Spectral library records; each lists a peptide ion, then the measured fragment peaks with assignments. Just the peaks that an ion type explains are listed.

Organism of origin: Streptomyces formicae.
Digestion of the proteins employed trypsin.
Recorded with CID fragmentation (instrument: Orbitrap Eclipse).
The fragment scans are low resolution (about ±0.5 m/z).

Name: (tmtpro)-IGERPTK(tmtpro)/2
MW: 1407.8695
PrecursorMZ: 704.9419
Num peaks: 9
403.23 33 y4²⁺
418.28 47 b1
604.35 47 b3
631.36 22 y3-H2O
649.40 100 y3
695.79 84 parent-H2O²⁺
760.46 65 b4
805.55 46 y4
991.58 76 y6
Estimated confidence: 95%

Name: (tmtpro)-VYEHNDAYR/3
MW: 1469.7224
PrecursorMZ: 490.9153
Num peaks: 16
175.09 13 y1
320.14 9 y2-H2O or y5²⁺
321.20 24 y2-NH3
388.18 44 y6²⁺
404.26 15 b1
409.23 16 y3
417.17 50 b4²⁺
485.10 100 parent-H2O³⁺
524.29 23 y4
531.74 25 b6²⁺
567.36 31 b2 or b7²⁺
638.28 58 y5
639.22 10 y5 isotope
696.37 50 b3
697.46 9 b3 isotope
775.36 11 y6
Estimated confidence: 99%